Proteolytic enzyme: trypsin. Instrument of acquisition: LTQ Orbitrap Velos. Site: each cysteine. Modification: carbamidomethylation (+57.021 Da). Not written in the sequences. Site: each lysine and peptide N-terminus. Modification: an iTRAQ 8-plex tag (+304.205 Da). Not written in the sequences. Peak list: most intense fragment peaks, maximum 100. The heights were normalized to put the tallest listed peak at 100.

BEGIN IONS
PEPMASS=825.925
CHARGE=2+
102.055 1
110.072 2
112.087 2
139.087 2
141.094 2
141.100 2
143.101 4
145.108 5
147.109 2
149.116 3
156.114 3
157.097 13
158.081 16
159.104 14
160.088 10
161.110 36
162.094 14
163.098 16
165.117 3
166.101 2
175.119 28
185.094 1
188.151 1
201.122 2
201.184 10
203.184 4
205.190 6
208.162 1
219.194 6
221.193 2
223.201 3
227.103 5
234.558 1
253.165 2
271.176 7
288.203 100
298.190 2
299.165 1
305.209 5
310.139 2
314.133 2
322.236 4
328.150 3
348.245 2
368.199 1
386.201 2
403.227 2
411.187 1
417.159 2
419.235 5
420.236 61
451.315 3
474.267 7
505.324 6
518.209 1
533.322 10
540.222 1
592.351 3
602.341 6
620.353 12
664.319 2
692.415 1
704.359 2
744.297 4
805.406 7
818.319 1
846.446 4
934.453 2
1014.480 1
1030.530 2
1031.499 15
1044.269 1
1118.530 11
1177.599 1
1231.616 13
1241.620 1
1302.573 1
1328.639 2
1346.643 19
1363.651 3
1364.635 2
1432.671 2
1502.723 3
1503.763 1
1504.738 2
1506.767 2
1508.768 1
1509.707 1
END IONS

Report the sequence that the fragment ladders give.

In neutral form, the 2+ precursor at m/z 825.925 has a mass of 1649.835 Da.

In the y series, reading runs from the C-terminus and begins at water plus a proton (19.018):
y1 175.119: +156.101 = R
y2 288.203: +113.084 = L/I
y3 403.227: +115.024 = D
y4 474.267: +71.040 = A
y6 704.359: +230.092 = a mass that would fit E + T, or M + V
y7 805.406: +101.047 = T
y8 934.453: +129.047 = E
y9 1031.499: +97.046 = P
y10 1118.530: +87.031 = S
y11 1231.616: +113.086 = L/I
The whole peptide (MH+) lies 419.23 above the last y ion, matching maybe D, after taking off the terminal +304.21

Reading from the N-terminal end, the b series starts at a proton (1.007):
b1 420.236: +419.229 = maybe D, after taking off the terminal +304.21
b2 533.322: +113.086 = L/I
b3 620.353: +87.031 = S
b5 846.446: +226.093 = a mass that would fit E + P
b 1177.599: +331.153 = unidentified residues
b 1363.651: +186.052 = a mass that would fit A + D, or E + G
Spacing between the final b ion and MH+ minus water: 269.18 = a mass that would fit L/I + R

Partial sequence: [419.229]LSPET[230.092]ADLR. L stands for leucine or isoleucine, which have the same mass.

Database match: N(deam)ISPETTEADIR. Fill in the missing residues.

(itraq8)-N(deam) weighs 419.232, for the gap of 419.229.
TE weighs 230.090, for the gap of 230.092.
Calculated mass 1649.841 Da; observed 1649.835 Da.

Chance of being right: 99%
Fragment annotation: 175.119 (y1+ +R); 288.203 (y2+ +I); 403.227 (y3+ +D); 474.267 (y4+ +A); 704.359 (y6+ +TE); 805.406 (y7+ +T); 934.453 (y8+ +E); 1031.499 (y9+ +P); 1118.530 (y10+ +S); 1231.616 (y11+ +I); 420.236 (b1+ +N(deam)); 533.322 (b2+ +I); 620.353 (b3+ +S); 846.446 (b5+ +PE); 1177.599 (b8+ +TTE); 1363.651 (b10+ +AD); 271.176 (y2-NH3+); 386.201 (y3-NH3+); 1014.480 (y9-NH3+); 602.341 (b3-H2O+); 1030.530 (b7-H2O+); 1346.643 (b10-NH3+); 505.324 (a2+); 157.097 (SP-CO internal); 185.094 (SP internal); 201.122 (IS internal); 227.103 (PE internal); 310.139 (PET-H2O internal); 314.133 (SPE internal); 328.150 (PET internal); 417.159 (TEAD internal); 102.055 (immonium E); 112.087 (immonium R-NH3)